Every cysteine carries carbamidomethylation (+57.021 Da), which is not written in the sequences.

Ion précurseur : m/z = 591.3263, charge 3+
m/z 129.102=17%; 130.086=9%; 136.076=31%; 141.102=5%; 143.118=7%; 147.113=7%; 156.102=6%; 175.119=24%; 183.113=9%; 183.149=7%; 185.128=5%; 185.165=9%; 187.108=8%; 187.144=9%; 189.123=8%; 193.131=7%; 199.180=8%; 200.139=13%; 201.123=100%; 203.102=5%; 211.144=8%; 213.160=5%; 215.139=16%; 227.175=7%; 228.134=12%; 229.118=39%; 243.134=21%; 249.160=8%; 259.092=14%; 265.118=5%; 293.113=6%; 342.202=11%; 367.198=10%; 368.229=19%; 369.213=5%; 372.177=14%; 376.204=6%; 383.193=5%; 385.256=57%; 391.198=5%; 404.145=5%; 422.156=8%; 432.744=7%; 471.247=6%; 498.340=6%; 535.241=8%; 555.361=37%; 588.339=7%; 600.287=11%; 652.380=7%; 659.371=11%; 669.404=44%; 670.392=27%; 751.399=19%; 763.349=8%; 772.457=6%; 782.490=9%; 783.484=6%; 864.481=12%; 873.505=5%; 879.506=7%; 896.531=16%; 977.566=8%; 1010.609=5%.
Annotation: 136.076 [imm Y], 175.119 [y1], 183.149 [internal IP-CO], 193.131 [y3(2+)], 199.180 [internal II-CO], 200.139 [internal IN-CO], 201.123 [a2], 211.144 [internal IP], 215.139 [internal IE-CO], 227.175 [internal II], 228.134 [internal IN], 229.118 [b2], 243.134 [internal IE], 259.092 [internal EE], 265.118 [internal EY-CO], 293.113 [internal EY], 342.202 [b3], 368.229 [y3-NH3], 372.177 [internal IEE], 385.256 [y3], 391.198 [internal YIN], 404.145 [internal EEY-H2O], 422.156 [internal EEY], 471.247 [b4], 498.340 [y4], 535.241 [internal IEEY], 555.361 [y5], 600.287 [b5], 652.380 [y6-NH3], 669.404 [y6], 763.349 [b6], 782.490 [y7], 879.506 [y8-NH3], 896.531 [y8]
Proposed peptide: DIIEEYININGIPLR
Assignment confidence: 99%
Chemical formula: C80H130N20O25
Precursor error: +3.1 ppm
Share of listed intensity explained: 70%
Protein: tRNA modification GTPase MnmE (mnmE, A3DHY8)
Neutral mass: 1770.957 Da
Stretches of unproven order: D1-I2, P13-L14

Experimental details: Proteolysis: trypsin. Run on Q Exactive, fragmented with HCD.